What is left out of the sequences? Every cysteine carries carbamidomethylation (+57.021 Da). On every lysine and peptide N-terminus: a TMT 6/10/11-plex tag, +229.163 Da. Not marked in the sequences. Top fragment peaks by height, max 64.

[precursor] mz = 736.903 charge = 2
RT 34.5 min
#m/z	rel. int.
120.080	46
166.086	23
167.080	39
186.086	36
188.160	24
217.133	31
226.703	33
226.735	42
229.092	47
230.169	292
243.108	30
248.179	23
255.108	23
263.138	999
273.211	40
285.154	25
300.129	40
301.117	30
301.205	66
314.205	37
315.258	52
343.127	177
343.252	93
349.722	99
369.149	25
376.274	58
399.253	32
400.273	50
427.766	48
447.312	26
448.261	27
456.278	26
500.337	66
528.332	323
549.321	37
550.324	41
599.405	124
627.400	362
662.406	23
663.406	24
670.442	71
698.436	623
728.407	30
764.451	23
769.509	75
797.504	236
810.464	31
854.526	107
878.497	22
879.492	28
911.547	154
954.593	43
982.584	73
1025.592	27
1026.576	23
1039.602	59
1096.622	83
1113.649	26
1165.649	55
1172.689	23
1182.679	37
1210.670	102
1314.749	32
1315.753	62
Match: IGQVAVGGAGGNPF [99%]
PTMs: only the fixed ones
Identified fragments: 263.138 (y2) | 698.436 (b5) | 627.400 (b4) | 528.332 (b3) | 230.169 (cleaved tag) | 797.504 (b6) | 911.547 (b8) | 599.405 (a4) | 854.526 (b7) | 1210.670 (b12) | 343.252 (b1) | 1096.622 (b11) | 769.509 (a6) | 982.584 (b9) | 670.442 (a5) | 500.337 (a3) | 1039.602 (b10) | 315.258 (a1) | 400.273 (b2) | 229.092 (internal GGN) | 120.080 (immonium F) | 954.593 (a9) | 300.129 (internal AGGN) | 1182.679 (a12) | 186.086 (internal GQ) | 243.108 (internal GGAG) | 285.154 (internal GQV) | 166.086 (y1)

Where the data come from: This one is from Arabidopsis thaliana. The sample: material: whole seedlings. The protease here was trypsin. The peptide ions were fragmented by HCD; the mass spectrometer was Q Exactive.